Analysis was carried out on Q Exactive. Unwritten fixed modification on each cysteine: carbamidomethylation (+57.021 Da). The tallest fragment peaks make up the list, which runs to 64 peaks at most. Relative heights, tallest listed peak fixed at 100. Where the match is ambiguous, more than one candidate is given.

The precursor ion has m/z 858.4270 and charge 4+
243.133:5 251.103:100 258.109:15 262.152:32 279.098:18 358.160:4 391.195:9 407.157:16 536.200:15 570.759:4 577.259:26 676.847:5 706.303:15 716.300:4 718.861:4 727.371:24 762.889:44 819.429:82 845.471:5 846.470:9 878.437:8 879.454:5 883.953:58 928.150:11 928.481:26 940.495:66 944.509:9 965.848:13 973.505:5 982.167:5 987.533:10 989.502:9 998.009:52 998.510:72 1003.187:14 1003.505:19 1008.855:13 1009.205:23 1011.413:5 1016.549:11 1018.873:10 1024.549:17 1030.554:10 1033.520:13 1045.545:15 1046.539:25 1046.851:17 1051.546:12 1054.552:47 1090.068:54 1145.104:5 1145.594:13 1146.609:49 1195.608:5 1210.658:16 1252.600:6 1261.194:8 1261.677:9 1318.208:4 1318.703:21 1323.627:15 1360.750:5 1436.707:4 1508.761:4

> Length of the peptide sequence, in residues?
29 residues in total.

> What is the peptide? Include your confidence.
DYQELM[Oxidation]NTKLALDLEIATYRTLLEGEESR [firm, 99%]

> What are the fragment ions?
mz,ion
251.103,a2
819.429,y14^2
998.510,y17^2+i
940.495,y16^2
883.953,y15^2
1090.068,y19^2
998.009,y17^2
1146.609,y20^2
1054.552,y18^2
762.889,y13^2
262.152,y2
577.259,y5
928.481,y24^3+i
727.371,y12^2
1009.205,y26^3+i
279.098,b2
1210.658,y21^2
407.157,b3
1323.627,b11
258.109,internal QE
536.200,b4
706.303,y6
1045.545,y18-H2O^2
1008.855,y26^3
965.848,y25^3
1033.520,y9
1051.546,y27^3
928.150,y24^3
1261.677,y22^2+i
391.195,y3
989.502,b17^2
1261.194,y22^2
1252.600,b10
243.133,internal EL
1011.413,b8
676.847,y11^2
1436.707,b12
718.861,b12^2
1318.208,y23^2
358.160,internal DLE